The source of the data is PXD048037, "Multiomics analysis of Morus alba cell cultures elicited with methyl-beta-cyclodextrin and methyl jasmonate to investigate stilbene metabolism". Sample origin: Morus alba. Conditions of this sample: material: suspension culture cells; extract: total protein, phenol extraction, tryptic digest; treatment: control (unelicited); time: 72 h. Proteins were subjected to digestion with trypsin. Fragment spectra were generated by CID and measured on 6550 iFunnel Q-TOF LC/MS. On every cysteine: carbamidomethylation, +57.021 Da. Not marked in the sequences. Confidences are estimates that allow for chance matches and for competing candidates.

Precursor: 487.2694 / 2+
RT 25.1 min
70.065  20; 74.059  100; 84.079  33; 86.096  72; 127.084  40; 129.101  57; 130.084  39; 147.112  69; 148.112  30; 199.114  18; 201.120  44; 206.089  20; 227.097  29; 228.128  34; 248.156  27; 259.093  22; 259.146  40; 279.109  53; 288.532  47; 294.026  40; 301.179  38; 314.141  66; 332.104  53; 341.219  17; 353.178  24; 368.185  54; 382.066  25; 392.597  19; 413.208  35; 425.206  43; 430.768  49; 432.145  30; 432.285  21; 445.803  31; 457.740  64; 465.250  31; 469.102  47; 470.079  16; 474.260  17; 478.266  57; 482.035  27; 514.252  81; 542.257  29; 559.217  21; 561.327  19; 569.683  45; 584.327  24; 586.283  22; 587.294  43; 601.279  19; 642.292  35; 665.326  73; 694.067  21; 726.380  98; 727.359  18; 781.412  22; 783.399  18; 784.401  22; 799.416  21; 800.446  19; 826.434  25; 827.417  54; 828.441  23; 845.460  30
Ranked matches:
- [Formyl]-ERVELATK - toss-up, 40%
Observed mass: 972.524 Da
Identified fragments: 74.059 is immonium T, 84.079 is immonium K-NH3, 86.096 is immonium L/I, 129.101 is y1-H2O, 130.084 is y1-NH3, 147.112 is y1, 314.141 is b2, 413.208 is b3, 432.285 is y4, 478.266 is prec-H2O++, 542.257 is b4, 561.327 is y5, 726.380 is b6, 827.417 is b7